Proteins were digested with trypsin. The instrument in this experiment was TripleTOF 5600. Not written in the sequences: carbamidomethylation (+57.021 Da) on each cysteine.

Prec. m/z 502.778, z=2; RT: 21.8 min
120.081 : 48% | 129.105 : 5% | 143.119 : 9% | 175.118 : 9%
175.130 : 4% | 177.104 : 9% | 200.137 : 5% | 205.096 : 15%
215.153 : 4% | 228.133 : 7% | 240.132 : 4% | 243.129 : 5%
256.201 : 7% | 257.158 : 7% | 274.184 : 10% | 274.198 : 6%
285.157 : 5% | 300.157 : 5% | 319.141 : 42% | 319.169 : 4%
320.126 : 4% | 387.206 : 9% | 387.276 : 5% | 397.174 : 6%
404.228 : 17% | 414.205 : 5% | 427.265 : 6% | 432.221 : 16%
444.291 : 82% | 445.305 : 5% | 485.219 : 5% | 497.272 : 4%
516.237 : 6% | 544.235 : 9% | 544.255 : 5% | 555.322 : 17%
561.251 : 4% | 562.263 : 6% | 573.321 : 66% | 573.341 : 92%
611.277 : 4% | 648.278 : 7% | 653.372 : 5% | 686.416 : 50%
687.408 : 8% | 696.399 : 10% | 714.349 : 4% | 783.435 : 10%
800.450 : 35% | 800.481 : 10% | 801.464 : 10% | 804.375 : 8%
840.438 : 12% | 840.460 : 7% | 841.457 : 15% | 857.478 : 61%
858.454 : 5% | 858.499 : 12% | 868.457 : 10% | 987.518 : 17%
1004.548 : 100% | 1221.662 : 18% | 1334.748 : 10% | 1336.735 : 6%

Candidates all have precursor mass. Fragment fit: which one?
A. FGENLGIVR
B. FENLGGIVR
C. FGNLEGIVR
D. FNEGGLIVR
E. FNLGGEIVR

Final answer: C, FGNLEGIVR. b and y ions matched to peaks: 7 for A, 5 for B, 11 for C, 4 for D and 6 for E.

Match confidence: secure
Labelled peaks: imm. F = 120.08; y1 = 175.12; a2 = 177.10; internal-NL-CO = 200.14; b2 = 205.10; internal-NL = 228.13; y2-NH3 = 257.16; y2 = 274.18; b3 = 319.14; y3 = 387.28; a4 = 404.23; b4-H2O = 414.21; y4-NH3 = 427.27; b4 = 432.22; y4 = 444.29; b5-NH3 = 544.24; y5-H2O = 555.32; y5 = 573.34; y6 = 686.42; b7-NH3 = 714.35; y7-NH3 = 783.44; y7 = 800.45; y8-NH3 = 840.46; y8 = 857.48; precursor = 1004.55